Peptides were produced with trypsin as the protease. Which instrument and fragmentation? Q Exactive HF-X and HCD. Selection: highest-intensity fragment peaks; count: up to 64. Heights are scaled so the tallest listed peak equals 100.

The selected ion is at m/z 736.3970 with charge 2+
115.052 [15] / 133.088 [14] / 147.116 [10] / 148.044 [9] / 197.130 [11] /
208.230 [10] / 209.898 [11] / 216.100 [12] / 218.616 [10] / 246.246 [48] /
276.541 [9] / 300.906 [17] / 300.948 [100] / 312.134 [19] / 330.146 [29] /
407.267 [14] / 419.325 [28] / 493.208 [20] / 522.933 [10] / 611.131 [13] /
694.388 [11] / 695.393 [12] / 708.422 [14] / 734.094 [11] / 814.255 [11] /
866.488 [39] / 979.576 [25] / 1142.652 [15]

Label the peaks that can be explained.
y1 at 147.116, y3 at 407.267, y6 at 708.422, y8 at 866.488, y9 at 979.576, y10 at 1142.652, b1 at 115.052, b2 at 216.100, b3 at 330.146, b4 at 493.208, b3-H2O at 312.134

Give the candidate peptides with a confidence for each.
1. [Carbamyl]-ATNYLSAGMIFLK | 0.85

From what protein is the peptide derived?
Phosphoketolase family protein (KII88_08430, A0AB35G1H8, Leuconostoc gelidum), residues 19 to 31; number of other genes with the same peptide: 1.